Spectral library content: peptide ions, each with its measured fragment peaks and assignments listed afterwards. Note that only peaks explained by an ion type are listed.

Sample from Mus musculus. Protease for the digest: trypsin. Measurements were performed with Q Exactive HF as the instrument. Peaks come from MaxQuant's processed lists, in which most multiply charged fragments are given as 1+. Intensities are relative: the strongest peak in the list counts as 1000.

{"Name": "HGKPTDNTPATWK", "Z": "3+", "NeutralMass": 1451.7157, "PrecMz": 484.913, "Mz": [110.07, 129.10, 130.09, 147.11, 159.09, 169.10, 186.12, 195.09, 252.13, 252.14, 270.15, 301.67, 309.65, 318.66, 323.18, 333.19, 417.20, 417.69, 434.24, 474.73, 584.32, 602.33, 1102.53], "intensity": [986, 1000, 610, 988, 727, 138, 49, 181, 53, 118, 191, 187, 132, 97, 121, 256, 138, 48, 180, 51, 146, 937, 169], "ann": ["imm. H", "y1-H2O", "y1-NH3", "y1", "imm. W", "int(PA)", "int(GK)", "b2", "int(TPA-H2O)", "b5-H2O 2+", "int(TPA)", "y5 2+", "b6-H2O 2+", "b6 2+", "b3", "y2", "b8-H2O 2+", "b8-NH3 2+", "y3", "b9 2+", "y5-H2O", "y5", "b11-H2O"]}
Match probability: 99%

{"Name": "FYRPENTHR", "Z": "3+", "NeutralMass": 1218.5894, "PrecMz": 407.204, "Mz": [102.06, 110.07, 120.08, 136.08, 158.09, 175.12, 312.18, 320.17, 527.76, 753.37, 909.47, 1055.50, 1072.53], "intensity": [63, 198, 1000, 789, 40, 294, 81, 38, 77, 98, 212, 104, 769], "ann": ["imm. E", "imm. H", "imm. F", "imm. Y", "y1-NH3", "y1", "y2", "int(YR)", "y8-H2O 2+", "y6", "y7", "y8-NH3", "y8"]}
Match probability: 99%

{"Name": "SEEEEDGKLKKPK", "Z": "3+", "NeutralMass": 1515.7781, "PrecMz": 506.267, "Mz": [102.06, 129.10, 147.11, 186.12, 189.09, 217.08, 226.16, 241.08, 242.19, 244.17, 259.09, 354.25, 372.26, 399.78, 448.29, 500.36, 521.82, 586.34, 613.44, 1153.66, 1282.70, 1300.71], "intensity": [58, 412, 48, 40, 1000, 529, 221, 52, 24, 356, 43, 25, 113, 122, 24, 89, 67, 142, 24, 156, 473, 726], "ann": ["imm. E", "y1-H2O", "y1", "int(GK)", "a2", "b2", "y2-H2O", "int(EE-H2O)", "int(KL)", "y2", "int(EE)", "y3-H2O", "y3", "y7 2+", "y8-H2O 2+", "y4", "y9 2+", "y10 2+", "y5", "y10-H2O", "y11-H2O", "y11"]}
Match probability: 99%